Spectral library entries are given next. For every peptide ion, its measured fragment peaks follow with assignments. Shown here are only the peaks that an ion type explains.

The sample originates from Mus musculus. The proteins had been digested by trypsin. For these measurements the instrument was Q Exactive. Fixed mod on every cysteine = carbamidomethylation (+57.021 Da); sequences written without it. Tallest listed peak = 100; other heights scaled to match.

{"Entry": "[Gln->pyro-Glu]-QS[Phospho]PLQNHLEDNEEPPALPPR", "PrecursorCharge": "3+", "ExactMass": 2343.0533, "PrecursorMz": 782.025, "ms2": [[141.102,8,"PA-CO internal"],[169.097,20,"PA internal"],[175.119,21,"y(1)"],[195.112,5,"PP internal"],[230.076,3,"DN internal"],[242.149,12,"LQ internal"],[252.108,4,"NH internal"],[266.149,6,"PPA internal"],[272.171,5,"y(2)"],[278.114,23,"b(3)-H3PO4"],[282.179,4,"PAL internal"],[325.702,16,"y(6)++"],[352.197,7,"y(3)-NH3"],[369.224,48,"y(3)"],[374.227,52,"y(7)++"],[379.236,11,"PPAL internal"],[482.308,24,"y(4)"],[553.344,26,"y(5)"],[650.397,62,"y(6)"],[747.449,100,"y(7)"],[770.358,5,"b(7)-H3PO4"],[868.335,4,"b(7)"],[1110.452,6,"b(9)"],[1499.646,5,"b(13)-H3PO4"]]}
ID confidence: firm, 99%